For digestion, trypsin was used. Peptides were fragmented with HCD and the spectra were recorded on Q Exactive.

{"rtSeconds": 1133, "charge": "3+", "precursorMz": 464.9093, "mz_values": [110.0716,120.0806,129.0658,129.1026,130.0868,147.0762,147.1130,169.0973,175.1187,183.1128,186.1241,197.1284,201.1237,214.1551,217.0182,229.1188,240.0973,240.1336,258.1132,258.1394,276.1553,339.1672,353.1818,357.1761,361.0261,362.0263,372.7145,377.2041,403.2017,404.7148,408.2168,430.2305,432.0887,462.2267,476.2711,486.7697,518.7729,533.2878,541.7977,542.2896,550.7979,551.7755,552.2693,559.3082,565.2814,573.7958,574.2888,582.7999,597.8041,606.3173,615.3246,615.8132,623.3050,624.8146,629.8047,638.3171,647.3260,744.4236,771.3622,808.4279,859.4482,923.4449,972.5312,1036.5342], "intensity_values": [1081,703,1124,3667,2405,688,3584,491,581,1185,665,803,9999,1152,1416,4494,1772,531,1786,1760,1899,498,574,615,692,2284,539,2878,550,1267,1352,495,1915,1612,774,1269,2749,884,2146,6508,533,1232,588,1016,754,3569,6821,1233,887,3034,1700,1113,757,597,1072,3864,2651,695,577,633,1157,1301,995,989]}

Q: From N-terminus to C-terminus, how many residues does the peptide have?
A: Length: 11 residues.

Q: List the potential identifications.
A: VEQLDK(cam)M(ox)VTEK (confidence 90%)

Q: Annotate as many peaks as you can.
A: 147.11 is y1, 276.16 is y2, 377.20 is y3, 476.27 is y4, 623.31 is y5, 808.43 is y6, 404.71 is y6(2+), 923.44 is y7, 462.23 is y7(2+), 1036.53 is y8, 518.77 is y8(2+), 582.80 is y9(2+), 647.33 is y10(2+), 229.12 is b2, 357.18 is b3, 129.10 is y1-H2O, 130.09 is y1-NH3, 559.31 is y5-CH4SO, 744.42 is y6-CH4SO, 372.71 is y6-CH4SO(2+), 859.45 is y7-CH4SO, 430.23 is y7-CH4SO(2+), 972.53 is y8-CH4SO, 486.77 is y8-CH4SO(2+), 550.80 is y9-CH4SO(2+), 573.80 is y9-H2O(2+), 574.29 is y9-NH3(2+), 615.32 is y10-CH4SO(2+), 638.32 is y10-H2O(2+), 339.17 is b3-H2O, 201.12 is a2, 542.29 is int(QLDK(cam))

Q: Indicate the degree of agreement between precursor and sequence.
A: A theoretical m/z of 464.9062 puts the error at +6.8 ppm.

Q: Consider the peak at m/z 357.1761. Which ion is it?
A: For m/z 357.1761, the assignment is b3: the first 3 residues (VEQ), charge 1+.